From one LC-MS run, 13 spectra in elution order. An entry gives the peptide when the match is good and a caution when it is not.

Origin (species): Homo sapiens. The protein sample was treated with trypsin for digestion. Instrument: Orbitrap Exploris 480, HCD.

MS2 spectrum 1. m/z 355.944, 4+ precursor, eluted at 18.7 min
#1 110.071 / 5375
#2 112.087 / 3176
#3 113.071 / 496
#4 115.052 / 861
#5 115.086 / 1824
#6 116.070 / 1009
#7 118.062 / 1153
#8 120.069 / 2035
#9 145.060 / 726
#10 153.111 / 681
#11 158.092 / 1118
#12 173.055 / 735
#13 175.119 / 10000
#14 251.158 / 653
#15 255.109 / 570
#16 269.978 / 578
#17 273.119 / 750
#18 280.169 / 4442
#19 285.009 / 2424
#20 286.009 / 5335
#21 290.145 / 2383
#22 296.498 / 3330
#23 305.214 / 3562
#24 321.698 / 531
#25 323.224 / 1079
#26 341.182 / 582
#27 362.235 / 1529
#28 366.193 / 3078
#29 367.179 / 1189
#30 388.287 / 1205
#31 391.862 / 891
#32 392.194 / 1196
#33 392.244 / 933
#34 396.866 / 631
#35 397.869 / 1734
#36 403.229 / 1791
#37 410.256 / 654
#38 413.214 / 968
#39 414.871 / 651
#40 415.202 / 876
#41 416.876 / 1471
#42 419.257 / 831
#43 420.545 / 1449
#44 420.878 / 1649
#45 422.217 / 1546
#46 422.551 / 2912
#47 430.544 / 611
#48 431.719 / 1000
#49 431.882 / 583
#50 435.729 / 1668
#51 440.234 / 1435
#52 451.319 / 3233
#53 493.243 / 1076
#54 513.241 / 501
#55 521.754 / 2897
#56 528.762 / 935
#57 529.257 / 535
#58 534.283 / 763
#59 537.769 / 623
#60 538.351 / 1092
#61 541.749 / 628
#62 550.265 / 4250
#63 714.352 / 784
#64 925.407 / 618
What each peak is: y1+ 175.119, y2+ 290.145, y3+ 403.229, y4++ 280.169, y6++ 366.193, y7+++ 296.498, b1+ 362.235, b2+ 419.257, b3+ 534.283, b6++ 431.719, y1-NH3+ 158.092, y2-NH3+ 273.119, y6-NH3+ 714.352, y7-NH3++ 435.729, y8-NH3++ 493.243, y9-NH3++ 521.754, immonium R-NH3 112.087, intact tag 305.214
Best match: [TMTpro]-GGDRGDRLDR
Posterior probability: 0.98

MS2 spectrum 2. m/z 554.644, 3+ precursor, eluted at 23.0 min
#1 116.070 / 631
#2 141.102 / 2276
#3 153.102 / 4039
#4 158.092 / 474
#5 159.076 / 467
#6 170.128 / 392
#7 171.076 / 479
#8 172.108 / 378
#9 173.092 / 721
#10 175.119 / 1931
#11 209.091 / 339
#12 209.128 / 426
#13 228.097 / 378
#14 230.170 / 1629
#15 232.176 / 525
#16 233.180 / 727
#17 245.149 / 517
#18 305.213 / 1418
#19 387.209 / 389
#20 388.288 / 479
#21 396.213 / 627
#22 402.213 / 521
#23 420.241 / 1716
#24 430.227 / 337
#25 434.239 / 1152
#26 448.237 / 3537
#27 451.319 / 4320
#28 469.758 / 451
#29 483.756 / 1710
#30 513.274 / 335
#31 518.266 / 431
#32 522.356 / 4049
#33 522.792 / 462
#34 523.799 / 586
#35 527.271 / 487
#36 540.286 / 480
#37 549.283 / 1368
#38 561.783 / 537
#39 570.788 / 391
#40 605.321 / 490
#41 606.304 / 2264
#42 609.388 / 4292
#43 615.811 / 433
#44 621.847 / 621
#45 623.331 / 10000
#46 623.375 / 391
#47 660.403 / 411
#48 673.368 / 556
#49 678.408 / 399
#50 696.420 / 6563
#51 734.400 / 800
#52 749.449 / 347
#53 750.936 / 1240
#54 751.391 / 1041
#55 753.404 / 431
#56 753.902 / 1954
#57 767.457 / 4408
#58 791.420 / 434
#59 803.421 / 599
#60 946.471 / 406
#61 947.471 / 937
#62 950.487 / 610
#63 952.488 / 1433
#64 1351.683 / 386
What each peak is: y1+ 451.319, y2+ 522.356, y3+ 609.388, y4+ 696.420, y5+ 767.457, y4-H2O+ 678.408, y5-H2O+ 749.449, y8-NH3++ 527.271, y9-NH3++ 570.788, intact tag 305.213
Best match: [TMTpro]-SISESSASSAK[TMTpro]
Posterior probability: 0.95

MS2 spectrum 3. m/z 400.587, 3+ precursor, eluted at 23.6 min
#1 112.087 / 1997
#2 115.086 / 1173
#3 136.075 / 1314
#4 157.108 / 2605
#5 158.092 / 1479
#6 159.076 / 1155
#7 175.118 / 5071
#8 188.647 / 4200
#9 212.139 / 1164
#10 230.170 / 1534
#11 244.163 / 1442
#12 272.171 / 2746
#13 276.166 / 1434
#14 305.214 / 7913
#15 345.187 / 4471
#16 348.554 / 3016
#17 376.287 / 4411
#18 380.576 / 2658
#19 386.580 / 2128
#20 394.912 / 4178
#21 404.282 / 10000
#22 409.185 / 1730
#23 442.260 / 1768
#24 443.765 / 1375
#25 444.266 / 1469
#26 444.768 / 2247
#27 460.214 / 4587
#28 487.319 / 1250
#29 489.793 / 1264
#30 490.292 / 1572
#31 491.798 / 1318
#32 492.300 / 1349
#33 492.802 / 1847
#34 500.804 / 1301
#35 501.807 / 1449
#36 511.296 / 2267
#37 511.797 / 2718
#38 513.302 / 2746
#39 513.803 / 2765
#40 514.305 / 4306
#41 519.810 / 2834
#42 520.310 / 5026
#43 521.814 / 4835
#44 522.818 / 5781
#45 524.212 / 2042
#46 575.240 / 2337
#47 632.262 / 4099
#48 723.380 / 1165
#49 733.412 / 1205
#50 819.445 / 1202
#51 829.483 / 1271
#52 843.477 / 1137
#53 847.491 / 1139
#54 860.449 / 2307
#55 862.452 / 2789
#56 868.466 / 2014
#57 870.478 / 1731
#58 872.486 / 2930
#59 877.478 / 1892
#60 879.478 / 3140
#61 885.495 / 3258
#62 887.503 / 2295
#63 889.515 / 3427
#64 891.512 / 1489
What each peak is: no ion series assigned
Best match: no confident match

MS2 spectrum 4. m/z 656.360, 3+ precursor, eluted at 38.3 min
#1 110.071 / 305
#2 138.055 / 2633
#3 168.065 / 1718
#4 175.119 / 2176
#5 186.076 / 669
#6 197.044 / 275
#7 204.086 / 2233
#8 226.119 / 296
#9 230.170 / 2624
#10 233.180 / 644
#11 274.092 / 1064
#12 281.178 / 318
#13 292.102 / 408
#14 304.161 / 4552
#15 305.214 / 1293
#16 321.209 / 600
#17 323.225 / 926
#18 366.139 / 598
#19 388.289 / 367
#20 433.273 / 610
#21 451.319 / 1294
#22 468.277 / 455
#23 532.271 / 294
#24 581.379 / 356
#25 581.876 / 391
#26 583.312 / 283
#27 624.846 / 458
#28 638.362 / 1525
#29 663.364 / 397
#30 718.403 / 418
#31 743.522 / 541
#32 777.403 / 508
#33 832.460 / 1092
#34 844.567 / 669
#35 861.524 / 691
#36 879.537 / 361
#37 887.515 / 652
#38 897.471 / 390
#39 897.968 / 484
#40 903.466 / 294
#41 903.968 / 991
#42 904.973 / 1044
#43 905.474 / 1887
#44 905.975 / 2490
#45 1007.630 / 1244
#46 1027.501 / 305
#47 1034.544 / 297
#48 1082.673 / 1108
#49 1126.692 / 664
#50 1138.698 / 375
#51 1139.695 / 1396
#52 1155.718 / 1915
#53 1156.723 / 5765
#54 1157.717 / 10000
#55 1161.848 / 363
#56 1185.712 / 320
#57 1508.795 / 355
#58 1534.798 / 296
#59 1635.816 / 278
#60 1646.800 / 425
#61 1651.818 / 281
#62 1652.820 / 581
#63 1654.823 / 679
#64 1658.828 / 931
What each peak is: y1+ 175.119, y2+ 304.161, y4+ 532.271, y10+ 1534.798, b1+ 433.273, b3+ 663.364, b4+ 777.403, b7++ 718.403, b9++ 832.460, intact tag 305.214
Best match: [TMTpro]-QTENPK[TMTpro]ELDER
Posterior probability: 0.75

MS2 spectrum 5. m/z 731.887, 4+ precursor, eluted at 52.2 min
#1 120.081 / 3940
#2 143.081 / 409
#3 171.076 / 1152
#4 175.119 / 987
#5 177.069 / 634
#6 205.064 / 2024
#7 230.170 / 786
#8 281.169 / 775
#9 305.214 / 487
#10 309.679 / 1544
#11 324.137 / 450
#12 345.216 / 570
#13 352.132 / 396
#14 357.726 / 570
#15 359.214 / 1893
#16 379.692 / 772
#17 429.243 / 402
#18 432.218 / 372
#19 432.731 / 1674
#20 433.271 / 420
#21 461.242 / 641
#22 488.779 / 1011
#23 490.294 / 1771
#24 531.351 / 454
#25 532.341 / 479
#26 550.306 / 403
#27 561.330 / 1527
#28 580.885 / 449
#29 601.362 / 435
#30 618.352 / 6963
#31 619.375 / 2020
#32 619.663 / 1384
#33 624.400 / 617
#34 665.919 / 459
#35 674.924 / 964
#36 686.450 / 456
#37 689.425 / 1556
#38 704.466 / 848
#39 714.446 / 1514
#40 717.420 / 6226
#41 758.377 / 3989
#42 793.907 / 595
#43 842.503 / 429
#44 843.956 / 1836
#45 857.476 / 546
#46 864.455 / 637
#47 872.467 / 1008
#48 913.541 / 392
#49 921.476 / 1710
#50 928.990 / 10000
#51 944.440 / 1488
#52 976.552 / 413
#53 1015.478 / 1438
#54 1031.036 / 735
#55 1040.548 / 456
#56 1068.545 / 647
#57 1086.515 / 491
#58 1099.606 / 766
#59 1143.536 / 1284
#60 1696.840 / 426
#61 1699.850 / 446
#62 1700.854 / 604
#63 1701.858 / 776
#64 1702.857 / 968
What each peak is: no ion series assigned
Best match: no peptide assigned

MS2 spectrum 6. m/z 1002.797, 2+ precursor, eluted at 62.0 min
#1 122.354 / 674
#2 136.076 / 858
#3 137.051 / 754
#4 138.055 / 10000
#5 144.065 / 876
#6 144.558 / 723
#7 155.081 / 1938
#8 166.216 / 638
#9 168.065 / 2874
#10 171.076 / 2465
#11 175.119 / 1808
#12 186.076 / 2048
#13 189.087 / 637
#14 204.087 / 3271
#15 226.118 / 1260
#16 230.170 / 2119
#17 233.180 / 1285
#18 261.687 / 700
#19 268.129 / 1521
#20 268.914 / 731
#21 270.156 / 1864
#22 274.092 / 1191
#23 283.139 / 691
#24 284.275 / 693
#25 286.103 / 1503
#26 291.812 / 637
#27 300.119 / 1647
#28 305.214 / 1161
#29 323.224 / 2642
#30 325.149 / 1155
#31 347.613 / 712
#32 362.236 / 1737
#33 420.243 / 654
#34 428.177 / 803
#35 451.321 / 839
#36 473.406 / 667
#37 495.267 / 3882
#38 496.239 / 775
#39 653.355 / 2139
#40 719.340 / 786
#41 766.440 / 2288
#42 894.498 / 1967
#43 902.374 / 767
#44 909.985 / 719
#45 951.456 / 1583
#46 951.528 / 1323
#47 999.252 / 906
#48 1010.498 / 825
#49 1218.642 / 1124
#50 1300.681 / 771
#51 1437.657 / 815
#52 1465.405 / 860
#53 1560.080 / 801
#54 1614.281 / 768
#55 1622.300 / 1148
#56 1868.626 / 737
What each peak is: no ion series assigned
Best match: no peptide assigned

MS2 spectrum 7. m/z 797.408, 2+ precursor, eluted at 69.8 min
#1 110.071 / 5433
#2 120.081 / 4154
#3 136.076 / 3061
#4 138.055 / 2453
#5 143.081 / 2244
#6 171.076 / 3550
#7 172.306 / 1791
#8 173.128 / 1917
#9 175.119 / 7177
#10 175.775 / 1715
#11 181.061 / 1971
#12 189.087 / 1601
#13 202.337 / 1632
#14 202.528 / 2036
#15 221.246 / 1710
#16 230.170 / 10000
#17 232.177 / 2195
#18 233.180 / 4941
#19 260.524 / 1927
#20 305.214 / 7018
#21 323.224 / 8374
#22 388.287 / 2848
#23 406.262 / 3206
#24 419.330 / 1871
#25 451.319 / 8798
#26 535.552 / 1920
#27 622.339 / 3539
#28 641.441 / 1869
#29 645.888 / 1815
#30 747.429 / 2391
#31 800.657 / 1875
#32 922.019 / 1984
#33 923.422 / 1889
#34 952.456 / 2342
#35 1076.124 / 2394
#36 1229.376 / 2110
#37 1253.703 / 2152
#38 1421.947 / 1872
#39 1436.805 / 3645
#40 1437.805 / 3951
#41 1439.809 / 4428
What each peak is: no ion series assigned
Best match: no peptide assigned

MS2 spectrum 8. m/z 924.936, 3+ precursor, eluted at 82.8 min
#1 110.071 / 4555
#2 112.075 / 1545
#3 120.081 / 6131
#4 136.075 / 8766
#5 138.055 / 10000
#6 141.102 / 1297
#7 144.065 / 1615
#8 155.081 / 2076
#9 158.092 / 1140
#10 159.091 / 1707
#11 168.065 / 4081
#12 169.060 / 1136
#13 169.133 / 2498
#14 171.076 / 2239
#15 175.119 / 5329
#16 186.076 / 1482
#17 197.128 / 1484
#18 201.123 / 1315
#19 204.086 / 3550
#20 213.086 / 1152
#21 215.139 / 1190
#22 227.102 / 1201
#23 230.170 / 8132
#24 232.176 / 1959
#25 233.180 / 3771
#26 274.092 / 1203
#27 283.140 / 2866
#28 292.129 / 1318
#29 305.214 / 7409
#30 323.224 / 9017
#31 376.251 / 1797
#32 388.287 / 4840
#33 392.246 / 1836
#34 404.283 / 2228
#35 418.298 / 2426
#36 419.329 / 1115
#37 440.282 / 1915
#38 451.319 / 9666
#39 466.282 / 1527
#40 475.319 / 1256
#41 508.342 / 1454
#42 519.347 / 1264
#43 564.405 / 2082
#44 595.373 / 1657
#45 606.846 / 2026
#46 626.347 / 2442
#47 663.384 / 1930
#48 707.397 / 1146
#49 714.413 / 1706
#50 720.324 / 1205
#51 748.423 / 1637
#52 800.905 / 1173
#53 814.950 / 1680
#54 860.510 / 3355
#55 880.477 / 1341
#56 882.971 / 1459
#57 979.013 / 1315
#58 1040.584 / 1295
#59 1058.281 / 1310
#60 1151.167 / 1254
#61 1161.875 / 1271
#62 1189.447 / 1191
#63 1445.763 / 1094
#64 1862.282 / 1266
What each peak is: no ion series assigned
Best match: no reliable match

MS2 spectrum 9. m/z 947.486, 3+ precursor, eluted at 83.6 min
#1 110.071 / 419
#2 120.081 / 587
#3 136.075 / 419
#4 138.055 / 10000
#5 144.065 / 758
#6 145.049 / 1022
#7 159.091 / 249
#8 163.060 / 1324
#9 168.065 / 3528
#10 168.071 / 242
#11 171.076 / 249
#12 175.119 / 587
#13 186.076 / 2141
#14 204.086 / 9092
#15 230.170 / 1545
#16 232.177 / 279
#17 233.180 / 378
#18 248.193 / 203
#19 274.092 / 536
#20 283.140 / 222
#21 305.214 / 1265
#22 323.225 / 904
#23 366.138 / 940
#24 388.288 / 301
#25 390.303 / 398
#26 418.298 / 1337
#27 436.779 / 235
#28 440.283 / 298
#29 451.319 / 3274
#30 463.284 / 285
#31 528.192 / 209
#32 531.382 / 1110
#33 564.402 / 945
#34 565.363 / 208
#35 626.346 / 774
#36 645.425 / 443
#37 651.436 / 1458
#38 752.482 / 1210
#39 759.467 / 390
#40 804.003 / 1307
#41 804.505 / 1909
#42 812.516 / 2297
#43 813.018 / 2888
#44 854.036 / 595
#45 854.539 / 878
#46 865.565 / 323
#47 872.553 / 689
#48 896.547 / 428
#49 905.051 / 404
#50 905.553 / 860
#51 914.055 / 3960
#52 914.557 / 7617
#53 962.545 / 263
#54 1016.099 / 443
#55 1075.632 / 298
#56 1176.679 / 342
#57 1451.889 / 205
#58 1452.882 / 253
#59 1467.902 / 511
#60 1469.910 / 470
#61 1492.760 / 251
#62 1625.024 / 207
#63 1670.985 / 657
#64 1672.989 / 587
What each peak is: no ion series assigned
Best match: unassigned

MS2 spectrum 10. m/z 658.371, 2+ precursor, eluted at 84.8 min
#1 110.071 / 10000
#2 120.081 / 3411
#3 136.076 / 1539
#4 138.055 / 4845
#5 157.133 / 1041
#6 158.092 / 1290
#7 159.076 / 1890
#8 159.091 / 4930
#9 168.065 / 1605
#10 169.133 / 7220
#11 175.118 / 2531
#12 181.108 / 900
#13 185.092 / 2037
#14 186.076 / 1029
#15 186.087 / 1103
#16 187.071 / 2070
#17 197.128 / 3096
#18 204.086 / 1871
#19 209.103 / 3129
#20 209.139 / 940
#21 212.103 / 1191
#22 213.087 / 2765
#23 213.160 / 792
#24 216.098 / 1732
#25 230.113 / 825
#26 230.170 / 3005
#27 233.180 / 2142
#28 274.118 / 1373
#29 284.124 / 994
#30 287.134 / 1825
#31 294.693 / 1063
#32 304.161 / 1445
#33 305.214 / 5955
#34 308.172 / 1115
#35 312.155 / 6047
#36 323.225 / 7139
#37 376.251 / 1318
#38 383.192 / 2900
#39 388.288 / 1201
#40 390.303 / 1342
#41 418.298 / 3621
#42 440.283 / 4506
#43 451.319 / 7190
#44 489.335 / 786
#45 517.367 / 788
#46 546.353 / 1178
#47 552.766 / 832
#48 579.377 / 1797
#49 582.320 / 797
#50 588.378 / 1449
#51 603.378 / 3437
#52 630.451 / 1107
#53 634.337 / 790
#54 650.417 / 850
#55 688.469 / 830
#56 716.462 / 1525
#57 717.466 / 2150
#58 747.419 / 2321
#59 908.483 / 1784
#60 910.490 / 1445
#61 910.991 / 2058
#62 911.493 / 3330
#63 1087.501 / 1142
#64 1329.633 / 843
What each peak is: no ion series assigned
Best match: no reliable match

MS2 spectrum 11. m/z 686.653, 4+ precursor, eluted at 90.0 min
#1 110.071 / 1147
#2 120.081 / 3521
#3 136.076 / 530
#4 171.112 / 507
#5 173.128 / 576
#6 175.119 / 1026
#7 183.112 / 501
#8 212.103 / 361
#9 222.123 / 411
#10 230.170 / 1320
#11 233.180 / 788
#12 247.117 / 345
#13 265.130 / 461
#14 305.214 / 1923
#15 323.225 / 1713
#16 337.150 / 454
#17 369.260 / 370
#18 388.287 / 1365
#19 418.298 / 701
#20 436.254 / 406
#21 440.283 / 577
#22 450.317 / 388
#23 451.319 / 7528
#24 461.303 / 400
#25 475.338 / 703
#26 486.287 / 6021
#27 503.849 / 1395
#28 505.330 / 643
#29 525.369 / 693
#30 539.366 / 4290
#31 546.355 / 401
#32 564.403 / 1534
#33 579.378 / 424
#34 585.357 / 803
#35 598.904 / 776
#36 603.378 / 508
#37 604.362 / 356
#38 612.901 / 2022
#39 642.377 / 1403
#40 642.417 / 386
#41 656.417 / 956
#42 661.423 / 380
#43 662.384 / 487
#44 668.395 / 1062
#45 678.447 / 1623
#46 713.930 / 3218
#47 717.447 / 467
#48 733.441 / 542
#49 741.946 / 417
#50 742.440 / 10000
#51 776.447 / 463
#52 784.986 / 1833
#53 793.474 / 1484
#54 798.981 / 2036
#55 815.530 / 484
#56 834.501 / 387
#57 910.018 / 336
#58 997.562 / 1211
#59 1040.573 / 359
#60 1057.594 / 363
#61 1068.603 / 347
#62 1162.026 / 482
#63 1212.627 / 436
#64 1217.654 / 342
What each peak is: no ion series assigned
Best match: unassigned

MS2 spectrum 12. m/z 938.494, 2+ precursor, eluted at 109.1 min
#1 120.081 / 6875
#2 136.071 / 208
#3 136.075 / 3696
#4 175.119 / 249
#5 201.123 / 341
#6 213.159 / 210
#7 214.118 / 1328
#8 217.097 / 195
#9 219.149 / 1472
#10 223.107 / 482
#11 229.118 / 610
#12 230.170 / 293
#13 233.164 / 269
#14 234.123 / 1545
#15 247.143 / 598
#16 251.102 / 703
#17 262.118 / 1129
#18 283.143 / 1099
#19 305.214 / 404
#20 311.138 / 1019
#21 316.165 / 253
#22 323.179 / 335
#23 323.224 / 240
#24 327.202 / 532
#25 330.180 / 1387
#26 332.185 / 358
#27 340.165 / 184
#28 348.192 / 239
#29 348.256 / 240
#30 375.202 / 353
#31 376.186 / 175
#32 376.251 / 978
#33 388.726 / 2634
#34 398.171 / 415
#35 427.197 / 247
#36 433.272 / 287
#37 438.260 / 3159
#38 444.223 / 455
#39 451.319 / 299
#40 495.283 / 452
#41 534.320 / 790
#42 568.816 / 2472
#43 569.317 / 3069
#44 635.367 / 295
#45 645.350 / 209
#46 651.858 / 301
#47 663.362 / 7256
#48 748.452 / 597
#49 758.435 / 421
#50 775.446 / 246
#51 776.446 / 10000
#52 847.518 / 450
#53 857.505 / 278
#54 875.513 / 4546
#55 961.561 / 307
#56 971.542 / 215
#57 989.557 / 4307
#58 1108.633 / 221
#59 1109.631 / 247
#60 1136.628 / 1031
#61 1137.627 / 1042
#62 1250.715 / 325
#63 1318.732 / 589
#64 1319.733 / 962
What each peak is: no ion series assigned
Best match: no confident match

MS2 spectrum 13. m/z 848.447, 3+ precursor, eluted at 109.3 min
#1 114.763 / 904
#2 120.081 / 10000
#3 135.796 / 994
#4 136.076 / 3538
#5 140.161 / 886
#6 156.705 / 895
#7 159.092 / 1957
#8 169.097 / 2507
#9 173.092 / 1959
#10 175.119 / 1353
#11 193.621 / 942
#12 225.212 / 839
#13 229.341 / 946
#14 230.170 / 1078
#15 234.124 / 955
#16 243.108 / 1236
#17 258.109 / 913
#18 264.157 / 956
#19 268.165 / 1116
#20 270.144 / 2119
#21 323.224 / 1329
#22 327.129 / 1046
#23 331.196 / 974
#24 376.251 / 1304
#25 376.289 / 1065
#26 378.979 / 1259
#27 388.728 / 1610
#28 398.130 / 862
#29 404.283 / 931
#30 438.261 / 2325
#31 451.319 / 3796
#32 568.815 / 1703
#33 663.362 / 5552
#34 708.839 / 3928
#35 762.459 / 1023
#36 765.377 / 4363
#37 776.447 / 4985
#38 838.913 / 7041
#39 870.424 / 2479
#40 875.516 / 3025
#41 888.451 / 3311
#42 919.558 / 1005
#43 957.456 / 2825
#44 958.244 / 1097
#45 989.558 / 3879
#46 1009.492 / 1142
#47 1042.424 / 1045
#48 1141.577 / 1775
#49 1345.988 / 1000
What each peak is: no ion series assigned
Best match: unassigned